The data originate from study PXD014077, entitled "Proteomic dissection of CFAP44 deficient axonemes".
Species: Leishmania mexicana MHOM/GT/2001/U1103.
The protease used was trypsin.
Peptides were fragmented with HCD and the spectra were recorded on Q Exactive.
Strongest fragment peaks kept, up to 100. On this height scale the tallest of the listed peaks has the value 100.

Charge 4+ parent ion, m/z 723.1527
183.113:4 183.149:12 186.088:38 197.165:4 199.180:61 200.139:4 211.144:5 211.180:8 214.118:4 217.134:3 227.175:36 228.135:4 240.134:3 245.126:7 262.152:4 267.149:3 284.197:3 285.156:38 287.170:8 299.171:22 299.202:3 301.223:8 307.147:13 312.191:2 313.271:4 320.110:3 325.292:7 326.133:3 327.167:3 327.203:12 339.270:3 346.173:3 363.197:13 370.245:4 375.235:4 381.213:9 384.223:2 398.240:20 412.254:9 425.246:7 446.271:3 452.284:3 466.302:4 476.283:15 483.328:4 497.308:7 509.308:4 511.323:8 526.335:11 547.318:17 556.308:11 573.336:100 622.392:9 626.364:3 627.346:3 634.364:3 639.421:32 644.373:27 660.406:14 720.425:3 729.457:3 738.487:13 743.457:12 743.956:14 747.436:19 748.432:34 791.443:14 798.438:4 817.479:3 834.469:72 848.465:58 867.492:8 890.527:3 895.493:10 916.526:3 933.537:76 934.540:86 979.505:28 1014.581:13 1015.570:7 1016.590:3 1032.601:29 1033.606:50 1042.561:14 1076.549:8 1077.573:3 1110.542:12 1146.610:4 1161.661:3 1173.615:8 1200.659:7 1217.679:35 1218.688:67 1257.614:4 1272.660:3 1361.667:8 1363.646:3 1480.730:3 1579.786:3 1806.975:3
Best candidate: KLAVNLVPFPRLHFFMMGFAPLTSR
Confidence: confident
PTMs: none | Molecular formula: C138H213N35O29S2 | Calculated mass: 2888.5710 Da | Error: +3.7 ppm | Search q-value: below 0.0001 | Neutral mass: 2888.582 Da
What each peak is: 245.13 is y2-NH3; 262.15 is y2; 285.16 is internal AVN; 287.17 is y5++; 312.19 is internal PLT; 320.11 is internal MMG; 327.20 is internal VNL; 346.17 is y3-NH3; 363.20 is y3; 398.24 is internal LAVN; 476.28 is y4; 509.31 is b5-NH3; 526.34 is b5; 556.31 is y5-NH3; 573.34 is y5; 622.39 is b6-NH3; 626.36 is y6-H2O; 627.35 is y6-NH3; 639.42 is b6; 644.37 is y6; 738.49 is b7; 743.46 is b13++; 743.96 is b13++ isotope; 791.44 is y7; 798.44 is internal PRLHFF; 848.47 is y8; 890.53 is b15++; 979.51 is y9; 1076.55 is y18++; 1110.54 is y10; 1173.62 is y20-H2O++; 1257.61 is y11
Another precursor seems to contribute: LIGQVVSSLTASLR (2+), giving 227.18 is b2; 284.20 is b3; 375.24 is y3; 412.25 is b4; 446.27 is y4; 511.32 is b5; 547.32 is y5; 660.41 is y6; 747.44 is y7; 834.47 is y8; 933.54 is y9; 1032.60 is y10; 1217.68 is y12